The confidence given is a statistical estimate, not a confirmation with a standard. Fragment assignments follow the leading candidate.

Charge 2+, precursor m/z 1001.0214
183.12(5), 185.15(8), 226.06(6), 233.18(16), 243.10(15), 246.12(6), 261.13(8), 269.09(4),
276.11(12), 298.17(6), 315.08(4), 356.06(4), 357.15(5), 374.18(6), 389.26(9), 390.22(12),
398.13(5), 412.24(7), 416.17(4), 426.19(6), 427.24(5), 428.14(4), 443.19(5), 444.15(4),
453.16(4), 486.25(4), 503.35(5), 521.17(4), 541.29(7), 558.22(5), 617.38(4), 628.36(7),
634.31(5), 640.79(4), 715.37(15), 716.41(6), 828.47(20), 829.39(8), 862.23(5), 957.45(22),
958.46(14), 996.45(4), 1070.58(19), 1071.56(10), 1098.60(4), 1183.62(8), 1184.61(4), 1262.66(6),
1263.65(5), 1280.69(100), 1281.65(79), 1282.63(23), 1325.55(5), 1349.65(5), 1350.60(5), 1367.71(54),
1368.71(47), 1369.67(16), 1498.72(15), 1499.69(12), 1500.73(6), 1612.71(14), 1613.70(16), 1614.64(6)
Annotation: 185.15 is y1 +R[+10.0083], 298.17 is y2 +L, 412.24 is y3 +N, 541.29 is y4 +E, 628.36 is y5 +S, 715.37 is y6 +S, 828.47 is y7 +L, 957.45 is y8 +E, 1070.58 is y9 +L, 1183.62 is y10 +L, 1280.69 is y11 +P, 640.79 is y11(2+), 1367.71 is y12 +S, 1498.72 is y13 +M, 1612.71 is y14 +N, 261.13 is b2 +IF, 389.26 is b3 +Q, 503.35 is b4 +N, 634.31 is b5 +M, 1262.66 is y11-18, 1349.65 is y12-18, 243.10 is b2-18, 486.25 is b4-17, 617.38 is b5-17, 233.18 is a2, 716.41 is y6 13C, 829.39 is y7 13C, 958.46 is y8 13C, 1071.56 is y9 13C, 1184.61 is y10 13C, 1281.65 is y11 13C, 1368.71 is y12 13C, 1499.69 is y13 13C, 1613.70 is y14 13C
Ranked matches:
* IFQNMSPLLELSSENLR[+10.0083] (confidence 0.99)
Mods: a heavy SILAC label on R17
Precursor mass error: +0.3 ppm
Cleavages seen: 15 of 16
Protein: Importin-11 (IPO11, Q9UI26)
Position in protein: 688-704
Taxon: Homo sapiens
Order not shown by the fragments: I1-F2

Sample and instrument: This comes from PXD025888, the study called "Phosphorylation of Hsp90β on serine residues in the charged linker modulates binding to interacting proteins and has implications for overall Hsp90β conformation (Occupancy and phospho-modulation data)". Source species: Homo sapiens. Instrument used: Orbitrap Fusion. Fragment m/z values are accurate only to about 0.5.